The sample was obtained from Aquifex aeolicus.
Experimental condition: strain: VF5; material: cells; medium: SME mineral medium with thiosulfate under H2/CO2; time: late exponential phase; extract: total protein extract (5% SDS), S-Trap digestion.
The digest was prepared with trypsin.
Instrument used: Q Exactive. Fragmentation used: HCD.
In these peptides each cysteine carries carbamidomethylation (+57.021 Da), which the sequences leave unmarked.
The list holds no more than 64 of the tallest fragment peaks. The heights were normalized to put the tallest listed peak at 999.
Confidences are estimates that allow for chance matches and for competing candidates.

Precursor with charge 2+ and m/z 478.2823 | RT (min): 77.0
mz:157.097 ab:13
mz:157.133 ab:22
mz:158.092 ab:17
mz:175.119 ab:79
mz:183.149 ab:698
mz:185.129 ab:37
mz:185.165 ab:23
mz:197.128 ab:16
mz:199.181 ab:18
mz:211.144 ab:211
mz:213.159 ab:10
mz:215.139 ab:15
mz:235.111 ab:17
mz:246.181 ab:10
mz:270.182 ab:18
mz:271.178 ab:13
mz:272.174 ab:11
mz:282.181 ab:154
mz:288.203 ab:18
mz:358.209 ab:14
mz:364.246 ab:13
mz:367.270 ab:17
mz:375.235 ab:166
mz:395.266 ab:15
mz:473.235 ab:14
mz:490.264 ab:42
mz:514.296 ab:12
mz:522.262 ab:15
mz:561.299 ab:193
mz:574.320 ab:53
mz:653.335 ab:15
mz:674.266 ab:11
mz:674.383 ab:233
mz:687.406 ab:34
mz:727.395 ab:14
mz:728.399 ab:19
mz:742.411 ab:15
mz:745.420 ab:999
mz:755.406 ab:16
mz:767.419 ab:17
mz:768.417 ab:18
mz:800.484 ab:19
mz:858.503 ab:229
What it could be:
1. PIALADSLR [high]
Elemental formula: C42H74N12O13
Precursor error: +0.2 ppm
Backbone bonds with an ion: 8 of 8
Protein match: Phosphoribosylformylglycinamidine synthase subunit PurL (purL, O67691)
Organism: Aquifex aeolicus
Measured neutral mass: 954.550 Da
Order taken from the database: none
Annotated peaks: 157.133 [internal-IA-CO]; 158.092 [y1-NH3]; 175.119 [y1]; 183.149 [a2]; 185.129 [internal-IA]; 211.144 [b2]; 271.178 [y2-NH3]; 282.181 [b3]; 288.203 [y2]; 358.209 [y3-NH3]; 367.270 [a4]; 375.235 [y3]; 395.266 [b4]; 473.235 [y4-NH3]; 490.264 [y4]; 561.299 [y5]; 674.383 [y6]; 728.399 [y7-NH3]; 745.420 [y7]; 858.503 [y8]